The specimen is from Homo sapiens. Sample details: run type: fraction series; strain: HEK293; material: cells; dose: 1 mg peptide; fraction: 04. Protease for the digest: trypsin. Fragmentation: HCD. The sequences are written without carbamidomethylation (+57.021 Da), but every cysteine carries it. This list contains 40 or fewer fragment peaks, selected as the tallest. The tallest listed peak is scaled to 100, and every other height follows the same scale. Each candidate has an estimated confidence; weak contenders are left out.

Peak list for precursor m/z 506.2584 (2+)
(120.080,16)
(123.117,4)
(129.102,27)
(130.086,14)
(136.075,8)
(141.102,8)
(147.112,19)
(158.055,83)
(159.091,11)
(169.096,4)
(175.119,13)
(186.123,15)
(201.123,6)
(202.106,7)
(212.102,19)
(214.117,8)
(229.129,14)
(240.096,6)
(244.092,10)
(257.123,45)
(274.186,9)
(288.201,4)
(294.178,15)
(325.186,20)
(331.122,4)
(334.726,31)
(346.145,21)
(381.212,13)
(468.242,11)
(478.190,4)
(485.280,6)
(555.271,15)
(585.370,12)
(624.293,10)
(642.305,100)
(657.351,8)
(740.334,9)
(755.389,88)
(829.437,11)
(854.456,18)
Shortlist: {"[+43.0058]-NVISSSSFK": "99%"}
Formula: C43H70N12O16; Precursor error: -1.0 ppm; Explained intensity: 67%; Cleavages seen: 8 of 8; Organism: Homo sapiens
Explained peaks:
147.11  y1
294.18  y2
381.21  y3
468.24  y4
555.27  y5
642.31  y6
755.39  y7
854.46  y8
158.06  b1
257.12  b2
129.10  y1-H2O
130.09  y1-NH3
624.29  y6-H2O
240.10  b2-NH3
229.13  a2
201.12  int. IS
120.08  immonium F